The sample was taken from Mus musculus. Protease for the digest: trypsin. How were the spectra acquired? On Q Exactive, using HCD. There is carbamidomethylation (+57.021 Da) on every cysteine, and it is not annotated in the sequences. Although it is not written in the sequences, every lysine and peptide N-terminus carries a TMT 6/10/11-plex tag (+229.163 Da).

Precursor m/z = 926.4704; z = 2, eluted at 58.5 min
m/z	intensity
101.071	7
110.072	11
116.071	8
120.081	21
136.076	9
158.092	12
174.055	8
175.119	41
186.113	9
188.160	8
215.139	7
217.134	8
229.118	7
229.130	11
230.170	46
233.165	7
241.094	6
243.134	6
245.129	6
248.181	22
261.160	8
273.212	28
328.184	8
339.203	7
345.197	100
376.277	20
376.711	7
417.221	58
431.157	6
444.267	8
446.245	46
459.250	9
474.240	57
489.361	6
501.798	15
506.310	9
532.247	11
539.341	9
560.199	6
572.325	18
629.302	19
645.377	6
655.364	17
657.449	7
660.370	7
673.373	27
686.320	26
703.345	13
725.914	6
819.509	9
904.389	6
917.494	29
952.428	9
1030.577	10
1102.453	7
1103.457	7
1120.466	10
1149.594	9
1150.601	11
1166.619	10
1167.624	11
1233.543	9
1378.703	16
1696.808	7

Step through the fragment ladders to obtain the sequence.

Converting the precursor at m/z 926.4704 (2+) to neutral mass gives 1850.926 Da.

The y ladder begins at 19.018 (water plus a proton) and is read from the C-terminus:
y1 175.119: +156.101 = R
y? 506.310: +331.191 = an open gap
y? 819.509: +313.199 = an open gap
y? 1166.619: +347.110 = an open gap
y? 1378.703: +212.084 = a gap consistent with D + P
Step from the last y ion to MH+: 473.23 = a gap consistent with D + E, after taking off the terminal +229.16

b ions: N-terminus first, starting mass one proton (1.007):
b1 345.197: +344.190 = D with the terminal +229.16
b2 474.240: +129.043 = E
b4 686.320: +212.080 = a gap consistent with D + P
b? 904.389: +218.069 = a gap consistent with A + M(+15.99), or M + S
b? 1120.466: +216.077 = a gap consistent with D + T, or E + S
b? 1233.543: +113.077 = L/I

Between the cleavages of b 904.389 and y 819.509, by the precursor mass: 129.04 = E
Between the cleavages of b 1120.466 and y 819.509, by the precursor mass: 87.03 = S
Between the cleavages of b 1233.543 and y 506.310, by the precursor mass: 113.09 = L/I

Putting the steps together: DE[212.080][218.069]ESLL[331.191]R. This is not a full sequence. Leu and Ile weigh the same, so both are written L.

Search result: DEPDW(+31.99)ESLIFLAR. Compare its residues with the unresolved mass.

The gap of 212.080 is PD, calculated 212.080.
The gap of 218.069 is W(+31.99), calculated 218.069.
The gap of 331.191 is FLA, calculated 331.190.
The whole peptide comes to 1850.925 Da, against 1850.926 measured.

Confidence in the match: high, 90%
Matched peaks: 345.197: b1, 474.240: b2, 230.170: whole tag, 446.245: a2, 175.119: y1, 686.320: b4, 120.081: imm. F, 1378.703: y11, 158.092: y1-NH3, 1150.601: y9-NH3 isotope, 1167.624: y9 isotope, 229.130: y2-NH3, 1120.466: b7, 1166.619: y9, 1233.543: b8, 819.509: y7, 1149.594: y9-NH3, 506.310: y4, 261.160: int(IF), 233.165: int(IF-CO), 1103.457: b7-H2O isotope, 1102.453: b7-H2O, 560.199: int(EPDW(+31.99)), 431.157: int(PDW(+31.99)), 904.389: b5